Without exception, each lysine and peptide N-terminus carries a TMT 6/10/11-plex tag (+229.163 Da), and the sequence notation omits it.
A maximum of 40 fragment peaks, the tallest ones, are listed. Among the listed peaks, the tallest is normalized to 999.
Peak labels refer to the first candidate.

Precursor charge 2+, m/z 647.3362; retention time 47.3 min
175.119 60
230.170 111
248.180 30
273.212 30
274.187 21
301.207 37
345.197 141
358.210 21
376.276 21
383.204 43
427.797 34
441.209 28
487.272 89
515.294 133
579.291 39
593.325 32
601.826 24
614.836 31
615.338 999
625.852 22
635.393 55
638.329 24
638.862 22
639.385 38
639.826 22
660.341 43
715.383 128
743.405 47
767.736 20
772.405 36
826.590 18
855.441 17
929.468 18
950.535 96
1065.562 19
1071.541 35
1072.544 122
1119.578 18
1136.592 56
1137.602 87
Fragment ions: 615.338 precursor-64^2, 515.294 y5-64, 715.383 b5, 230.170 intact tag, 487.272 b3, 175.119 y1, 743.405 y7-64, 579.291 y5, 301.207 b1, 772.405 b6, 273.212 a1, 638.329 precursor-18^2, 274.187 y2, 358.210 y3-17, 929.468 y9-64, 855.441 b7-64
Matches:
  AADIDGM(ox)TVR - 99%
PTMs: oxidation on M7
Calculated mass: 1292.6597 Da
Backbone bonds with an ion: 6 of 9
Measured neutral mass: 1292.658 Da

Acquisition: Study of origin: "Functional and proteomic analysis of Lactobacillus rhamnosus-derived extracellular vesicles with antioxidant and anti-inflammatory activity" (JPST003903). Origin (species): Lacticaseibacillus rhamnosus. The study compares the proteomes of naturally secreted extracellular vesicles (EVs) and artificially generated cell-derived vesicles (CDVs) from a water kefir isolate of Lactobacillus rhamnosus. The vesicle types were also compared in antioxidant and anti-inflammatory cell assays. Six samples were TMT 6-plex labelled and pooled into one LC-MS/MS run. The sample: strain: BS-Pro-8 (KCTC 15876BP); material: bacterial vesicles (extracellular vesicles and cell-derived vesicles, pooled); method: TMT 6-plex, nano-LC C18, Orbitrap Exploris 480; tmt channels: extracellular vesicles and cell-derived vesicles. Enzymatic digestion was performed using trypsin. MS2 fragmentation method: HCD.